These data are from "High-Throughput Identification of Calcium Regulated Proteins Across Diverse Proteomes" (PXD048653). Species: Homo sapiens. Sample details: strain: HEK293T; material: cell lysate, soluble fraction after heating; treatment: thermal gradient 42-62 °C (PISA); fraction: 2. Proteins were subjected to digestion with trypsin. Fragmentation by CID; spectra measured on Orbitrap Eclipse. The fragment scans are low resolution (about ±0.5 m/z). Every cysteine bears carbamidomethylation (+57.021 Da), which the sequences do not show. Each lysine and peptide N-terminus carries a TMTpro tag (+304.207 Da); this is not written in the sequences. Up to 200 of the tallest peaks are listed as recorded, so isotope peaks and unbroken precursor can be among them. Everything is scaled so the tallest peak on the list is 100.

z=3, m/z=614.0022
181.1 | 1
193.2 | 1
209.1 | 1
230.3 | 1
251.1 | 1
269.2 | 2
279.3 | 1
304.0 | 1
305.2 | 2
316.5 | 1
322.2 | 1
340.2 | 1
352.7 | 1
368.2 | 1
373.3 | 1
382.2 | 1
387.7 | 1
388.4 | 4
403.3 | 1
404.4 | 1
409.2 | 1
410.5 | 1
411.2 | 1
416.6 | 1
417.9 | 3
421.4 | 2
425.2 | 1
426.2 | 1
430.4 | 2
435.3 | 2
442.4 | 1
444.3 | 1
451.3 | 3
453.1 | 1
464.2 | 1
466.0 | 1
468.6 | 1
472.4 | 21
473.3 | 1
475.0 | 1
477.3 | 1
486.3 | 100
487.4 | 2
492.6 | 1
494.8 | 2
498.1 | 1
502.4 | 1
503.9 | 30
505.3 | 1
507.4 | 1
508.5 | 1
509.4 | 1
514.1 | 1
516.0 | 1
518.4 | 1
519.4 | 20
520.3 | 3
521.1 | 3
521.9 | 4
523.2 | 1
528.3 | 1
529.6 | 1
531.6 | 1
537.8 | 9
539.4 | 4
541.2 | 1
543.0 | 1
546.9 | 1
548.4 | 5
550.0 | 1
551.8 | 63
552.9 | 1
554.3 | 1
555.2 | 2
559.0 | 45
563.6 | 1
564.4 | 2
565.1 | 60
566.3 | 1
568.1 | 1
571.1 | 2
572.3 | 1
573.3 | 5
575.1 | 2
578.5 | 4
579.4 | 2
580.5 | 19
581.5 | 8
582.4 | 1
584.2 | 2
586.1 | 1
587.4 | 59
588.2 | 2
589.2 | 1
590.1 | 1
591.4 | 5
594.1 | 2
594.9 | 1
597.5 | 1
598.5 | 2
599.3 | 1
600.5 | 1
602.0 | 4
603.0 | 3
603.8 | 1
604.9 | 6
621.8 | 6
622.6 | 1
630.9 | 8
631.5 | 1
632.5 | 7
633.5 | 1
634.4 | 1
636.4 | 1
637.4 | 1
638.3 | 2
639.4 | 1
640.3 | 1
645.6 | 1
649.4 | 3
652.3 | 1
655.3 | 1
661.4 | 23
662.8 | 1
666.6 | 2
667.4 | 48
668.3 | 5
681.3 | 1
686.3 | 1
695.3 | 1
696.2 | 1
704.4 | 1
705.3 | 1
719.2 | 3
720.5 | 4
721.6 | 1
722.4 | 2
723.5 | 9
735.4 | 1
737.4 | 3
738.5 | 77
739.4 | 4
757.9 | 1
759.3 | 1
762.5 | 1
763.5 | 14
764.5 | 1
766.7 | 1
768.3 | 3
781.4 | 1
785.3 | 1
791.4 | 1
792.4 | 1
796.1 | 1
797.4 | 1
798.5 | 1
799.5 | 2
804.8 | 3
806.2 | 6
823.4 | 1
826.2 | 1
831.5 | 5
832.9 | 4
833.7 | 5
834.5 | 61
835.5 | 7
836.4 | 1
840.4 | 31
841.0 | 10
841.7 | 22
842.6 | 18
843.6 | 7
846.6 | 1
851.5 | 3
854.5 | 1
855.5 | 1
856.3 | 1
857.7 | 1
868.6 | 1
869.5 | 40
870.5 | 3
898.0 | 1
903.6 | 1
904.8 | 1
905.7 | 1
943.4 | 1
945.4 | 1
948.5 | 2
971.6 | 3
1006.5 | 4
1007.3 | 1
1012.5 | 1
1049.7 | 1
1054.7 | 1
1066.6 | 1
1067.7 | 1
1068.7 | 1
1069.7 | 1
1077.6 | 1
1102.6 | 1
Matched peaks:
- y2 +KE, 580.5
- y3 +S, 667.4
- y4 +A, 738.5
- y5 +M, 869.5
- y6 +H, 1006.5
- y6^2, 503.9
- y7^2 +A, 539.4
- y8^2 +M, 604.9
- y9^2 +L, 661.4
- b2 +VD, 519.4
- b3 +L, 632.5
- b4 +M, 763.5
- b5 +A, 834.5
- b5^2, 417.9
- b6 +H, 971.6
- b6^2, 486.3
- b7^2 +M, 551.8
- b8^2 +A, 587.4
- b9^2 +S, 630.9
- b10^3 +K, 565.1
- y3-18, 649.4
- y4-18, 720.5
- y5-18, 851.5
- b2 iso1, 520.3
- y2 iso1, 581.5
- b3 iso1, 633.5
- y3 iso1, 668.3
- y4-18 iso1, 721.6
- y4 iso1, 739.4
- b4 iso1, 764.5
- b5 iso1, 835.5
- y5 iso1, 870.5
- y6 iso1, 1007.3
Putative IDs:
* VDLMAHMASKE | 0.99
Theoretical neutral mass: 1838.9880 Da
Intensity explained: 64%
Bonds covered: 9 of 10
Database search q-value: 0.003
From protein: Glyceraldehyde-3-phosphate dehydrogenase (GAPDH, P04406)
Taxon: Homo sapiens
Precursor neutral mass: 1838.985 Da
Peptide ends: one end was not made by the enzyme
Stretches of unproven order: V1-D2